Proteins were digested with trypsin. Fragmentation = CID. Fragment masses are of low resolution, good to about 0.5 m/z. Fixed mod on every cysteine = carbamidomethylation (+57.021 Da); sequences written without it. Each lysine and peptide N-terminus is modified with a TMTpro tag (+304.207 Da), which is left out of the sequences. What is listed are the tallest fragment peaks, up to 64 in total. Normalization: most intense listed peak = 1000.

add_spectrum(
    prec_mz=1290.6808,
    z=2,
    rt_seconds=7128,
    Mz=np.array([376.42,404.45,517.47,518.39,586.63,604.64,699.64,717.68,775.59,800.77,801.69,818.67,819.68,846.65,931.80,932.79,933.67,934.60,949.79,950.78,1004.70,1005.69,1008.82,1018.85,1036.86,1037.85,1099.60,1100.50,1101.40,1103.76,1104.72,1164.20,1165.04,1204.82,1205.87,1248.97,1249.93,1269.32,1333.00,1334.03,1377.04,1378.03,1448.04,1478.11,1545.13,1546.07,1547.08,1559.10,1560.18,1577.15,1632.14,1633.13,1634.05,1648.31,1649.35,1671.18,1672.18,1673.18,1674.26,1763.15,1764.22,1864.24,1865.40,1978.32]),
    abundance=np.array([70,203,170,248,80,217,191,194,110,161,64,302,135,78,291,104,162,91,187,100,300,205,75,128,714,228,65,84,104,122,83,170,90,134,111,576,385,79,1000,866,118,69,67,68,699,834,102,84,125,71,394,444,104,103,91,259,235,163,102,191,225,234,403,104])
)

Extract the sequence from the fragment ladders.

Given a precursor m/z of 1290.6808 and a charge of 2+, the neutral mass equals 2579.347 Da.

y fragments, read from the C-terminus, starting with one water and one proton (19.018):
y(n) 518.39: +499.37 = a gap of unknown composition
y(n) 775.59: +257.20 = a gap (could be A + W, or C(+57.02) + P, or E + Q, or R + T, in either order)
y(n) 846.65: +71.06 = A
y(n) 933.67: +87.02 = S
y(n) 1004.70: +71.03 = A
y(n) 1103.76: +99.06 = V
y(n) 1204.82: +101.06 = T
y(n) 1333.00: +128.18 = a gap (could be Q, or A + G, in either order)
y(n) 1448.04: +115.04 = D
y(n) 1545.13: +97.09 = P
y(n) 1632.14: +87.01 = S
y(n) 1763.15: +131.01 = M
y(n) 1864.24: +101.09 = T
From the final y ion to the full peptide (MH+): 716.11 = a gap of unknown composition

b series from the N-terminal end, starting value H+ (1.007):
b1 404.45: +403.44 = V with the terminal +304.21
b2 517.47: +113.02 = L/I
b3 604.64: +87.17 = S
b4 717.68: +113.04 = L/I
b5 818.67: +100.99 = T
b6 949.79: +131.12 = M
b7 1036.86: +87.07 = S
b9 1248.97: +212.11 = a gap (could be D + P, or L/I + V, in either order)
b(n) 1377.04: +128.07 = a gap (could be Q, or A + G, in either order)
b(n) 1478.11: +101.07 = T
b(n) 1577.15: +99.04 = V
b(n) 1648.31: +71.16 = A

That gives VLSLTMSPD[gap 128.07]TVASA[gap 257.20][gap 499.37]; these steps do not settle the rest. Read L as L or I.

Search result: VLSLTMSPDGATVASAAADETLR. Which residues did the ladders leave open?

128.07 Da is GA, whose residues add up to 128.059.
257.20 Da is AAD, whose residues add up to 257.101.
499.37 Da is ETLR, whose residues add up to 499.275.
The peptide's calculated mass is 2579.344 Da.

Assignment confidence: 0.99
Fragment ions: [(1333.00, "y14"), (1334.03, "y14 iso1"), (1546.07, "y16 iso1"), (1036.86, "b7"), (1545.13, "y16"), (1248.97, "b9"), (1633.13, "y17 iso1"), (1632.14, "y17"), (1249.93, "b9 iso1"), (818.67, "b5"), (1004.70, "y10"), (931.80, "b6-H2O"), (518.39, "y4"), (1864.24, "y19"), (1037.85, "b7 iso1"), (1764.22, "y18 iso1"), (604.64, "b3"), (1005.69, "y10 iso1"), (404.45, "b1"), (717.68, "b4"), (699.64, "b4-H2O"), (1763.15, "y18"), (949.79, "b6"), (517.47, "b2"), (933.67, "y9"), (800.77, "b5-H2O"), (819.68, "b5 iso1"), (1204.82, "y12"), (1018.85, "b7-H2O"), (1103.76, "y11"), (1377.04, "b11"), (1205.87, "y12 iso1"), (775.59, "y7"), (932.79, "b6-H2O iso1"), (1648.31, "b14"), (950.78, "b6 iso1"), (934.60, "y9 iso1"), (1649.35, "b14 iso1"), (1559.10, "b13-H2O"), (1104.72, "y11 iso1"), (586.63, "b3-H2O"), (846.65, "y8"), (1008.82, "a7"), (1577.15, "b13"), (376.42, "a1"), (1378.03, "b11 iso1"), (1478.11, "b12"), (1448.04, "y15"), (801.69, "b5-H2O iso1")]